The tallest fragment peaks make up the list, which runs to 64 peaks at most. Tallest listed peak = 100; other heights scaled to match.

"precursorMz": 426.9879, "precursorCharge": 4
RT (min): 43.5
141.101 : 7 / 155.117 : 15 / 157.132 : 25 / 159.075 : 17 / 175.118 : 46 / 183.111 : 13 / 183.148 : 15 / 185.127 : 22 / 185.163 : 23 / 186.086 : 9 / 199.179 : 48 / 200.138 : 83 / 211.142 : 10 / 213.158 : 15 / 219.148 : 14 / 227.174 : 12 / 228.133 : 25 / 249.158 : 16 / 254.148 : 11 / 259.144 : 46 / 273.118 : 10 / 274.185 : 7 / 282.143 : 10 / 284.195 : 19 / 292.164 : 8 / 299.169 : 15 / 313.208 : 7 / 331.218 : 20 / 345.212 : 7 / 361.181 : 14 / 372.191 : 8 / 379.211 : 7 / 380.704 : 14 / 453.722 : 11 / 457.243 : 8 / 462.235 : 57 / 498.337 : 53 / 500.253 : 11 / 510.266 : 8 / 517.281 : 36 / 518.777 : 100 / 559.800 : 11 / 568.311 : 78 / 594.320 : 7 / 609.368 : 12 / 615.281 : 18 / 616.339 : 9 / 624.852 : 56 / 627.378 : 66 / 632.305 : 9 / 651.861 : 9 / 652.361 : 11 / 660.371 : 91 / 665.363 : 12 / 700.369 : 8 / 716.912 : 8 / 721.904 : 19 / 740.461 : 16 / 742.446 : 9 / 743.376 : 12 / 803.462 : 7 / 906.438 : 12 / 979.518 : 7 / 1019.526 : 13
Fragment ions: int. IA-CO 157.132 | b2 159.075 | y1 175.118 | int. IA 185.127 | int. LV-CO 185.163 | int. AN 186.086 | int. NI-CO 200.138 | int. LV 213.158 | int. NI 228.133 | y4 2+ 259.144 | b3 273.118 | int. ALV 284.195 | int. YK 292.164 | int. ANI 299.169 | y2-H2O 313.208 | y2 331.218 | y6-NH3 2+ 372.191 | y9 3+ 379.211 | y6 2+ 380.704 | y7-NH3 2+ 453.722 | y7 2+ 462.235 | y4-NH3 500.253 | y8-NH3 2+ 510.266 | y4 517.281 | y8 2+ 518.777 | y9-NH3 2+ 559.800 | y9 2+ 568.311 | y5-NH3 615.281 | y10-NH3 2+ 616.339 | y10 2+ 624.852 | y5 632.305 | y11-NH3 2+ 651.861 | b7-NH3 652.361 | y11 2+ 660.371 | y12 2+ 716.912 | y6-NH3 743.376 | y7-NH3 906.438 | y8-NH3 1019.526
Rank 1: SANIALVLYKDGERR
Probability correct: 0.99
Calculated mass: 1703.9319 Da
Residues whose order the peaks leave open: S1-A2, G12-E13

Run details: The proteins had been digested by trypsin. The fragmentation method was HCD, and the measurements were made on Orbitrap Fusion Lumos.